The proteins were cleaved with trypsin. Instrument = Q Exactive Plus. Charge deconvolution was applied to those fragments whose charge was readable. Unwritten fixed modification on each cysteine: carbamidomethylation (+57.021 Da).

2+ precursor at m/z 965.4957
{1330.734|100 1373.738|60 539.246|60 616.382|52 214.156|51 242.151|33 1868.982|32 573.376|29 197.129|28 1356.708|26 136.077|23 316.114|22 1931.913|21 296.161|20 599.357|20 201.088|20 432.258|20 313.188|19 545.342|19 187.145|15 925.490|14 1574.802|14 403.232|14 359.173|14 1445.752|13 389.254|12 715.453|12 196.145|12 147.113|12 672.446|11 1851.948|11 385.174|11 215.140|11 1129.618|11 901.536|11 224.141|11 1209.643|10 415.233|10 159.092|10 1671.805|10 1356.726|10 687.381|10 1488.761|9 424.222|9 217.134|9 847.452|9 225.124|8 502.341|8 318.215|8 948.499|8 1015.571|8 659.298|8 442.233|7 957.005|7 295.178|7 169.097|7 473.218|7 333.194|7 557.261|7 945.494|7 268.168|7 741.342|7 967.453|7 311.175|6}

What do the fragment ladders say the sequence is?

Since the precursor at m/z 965.4957 has charge 2+, its neutral mass is 1928.977 Da.

Beginning at water plus a proton (19.018), read the y ions from the C-terminus:
y1 147.113: +128.095 = K
y2 318.215: +171.102 = K(+43.01)
y3 432.258: +114.043 = N
y4 545.342: +113.084 = L/I
y5 616.382: +71.040 = A
y6 715.453: +99.071 = V
y7 901.536: +186.083 = W
y8 1015.571: +114.035 = N
y9 1129.618: +114.047 = N
y11 1373.738: +244.120 = a gap that could be F + P, or L/I + M
y12 1488.761: +115.023 = D
Remainder from the last y ion to MH+: 441.22 = residues not identified by this step

b ladder, read from the N-terminal end, beginning with a proton (1.007):
b2 242.151: +241.144 = a gap that could be L/I + Q
b3 313.188: +71.037 = A
b4 442.233: +129.045 = E
b5 557.261: +115.028 = D

The steps fix <241.144>AED<244.120>NNWVALNK[+43.0058]K, where a mass stands for residues that they leave open. Any L could be I.

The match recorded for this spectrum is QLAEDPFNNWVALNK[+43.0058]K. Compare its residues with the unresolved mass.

QL accounts for the 241.144 gap (calc. 241.143).
PF accounts for the 244.120 gap (calc. 244.121).
The whole peptide comes to 1928.974 Da, against 1928.977 measured.

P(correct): 0.90
Interpreted peaks:
| m/z | ion |
|---|---|
| 147.11 | y1 +K |
| 318.22 | y2 +K[+43.0058] |
| 432.26 | y3 +N |
| 545.34 | y4 +L |
| 616.38 | y5 +A |
| 715.45 | y6 +V |
| 901.54 | y7 +W |
| 1015.57 | y8 +N |
| 1129.62 | y9 +N |
| 1373.74 | y11 +PF |
| 687.38 | y11^2 |
| 1488.76 | y12 +D |
| 242.15 | b2 +QL |
| 313.19 | b3 +A |
| 442.23 | b4 +E |
| 557.26 | b5 +D |
| 415.23 | y3-NH3 |
| 599.36 | y5-NH3 |
| 1356.71 | y11-NH3 |
| 1671.81 | y14-NH3 |
| 224.14 | b2-H2O |
| 225.12 | b2-NH3 |
| 295.18 | b3-H2O |
| 296.16 | b3-NH3 |
| 424.22 | b4-H2O |
| 539.25 | b5-H2O |
| 214.16 | a2 |
| 201.09 | int. AE |
| 316.11 | int. AED |
| 359.17 | int. PFN |
| 473.22 | int. PFNN |
| 659.30 | int. PFNNW |
| 159.09 | imm W |